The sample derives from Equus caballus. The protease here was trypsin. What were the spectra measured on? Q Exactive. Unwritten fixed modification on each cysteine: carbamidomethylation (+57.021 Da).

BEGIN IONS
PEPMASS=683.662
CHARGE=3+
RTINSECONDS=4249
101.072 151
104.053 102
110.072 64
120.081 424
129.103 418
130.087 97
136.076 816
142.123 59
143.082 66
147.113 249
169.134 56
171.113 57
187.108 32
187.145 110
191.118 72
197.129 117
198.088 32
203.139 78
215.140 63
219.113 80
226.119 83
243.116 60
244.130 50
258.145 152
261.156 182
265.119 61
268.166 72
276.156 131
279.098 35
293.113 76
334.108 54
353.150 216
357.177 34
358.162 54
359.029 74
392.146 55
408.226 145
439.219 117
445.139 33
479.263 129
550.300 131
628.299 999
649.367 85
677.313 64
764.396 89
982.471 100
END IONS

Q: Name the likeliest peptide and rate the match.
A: ITAFEDYVQSMDVAAFNK (0.99)

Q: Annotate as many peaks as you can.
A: 147.113 = y1, 261.156 = y2, 408.226 = y3, 479.263 = y4, 550.300 = y5, 649.367 = y6, 764.396 = y7, 982.471 = y9, 215.140 = b2, 677.313 = b6, 129.103 = y1-H2O, 130.087 = y1-NH3, 244.130 = y2-NH3, 439.219 = y8-H2O 2+, 197.129 = b2-H2O, 268.166 = b3-H2O, 187.145 = a2, 143.082 = int AA, 171.113 = int VA, 191.118 = int AF-CO, 219.113 = int AF, 279.098 = int DY, 334.108 = int SMD, 357.177 = int DVAA, 392.146 = int FED, 101.072 = immonium Q, 104.053 = immonium M, 120.081 = immonium F, 136.076 = immonium Y

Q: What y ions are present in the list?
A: y1, y2, y3, y4, y5, y6, y7 and y9.

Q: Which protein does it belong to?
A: Eukaryotic translation elongation factor 1 beta 2 (EEF1B2, F6X756), residues 244 to 261.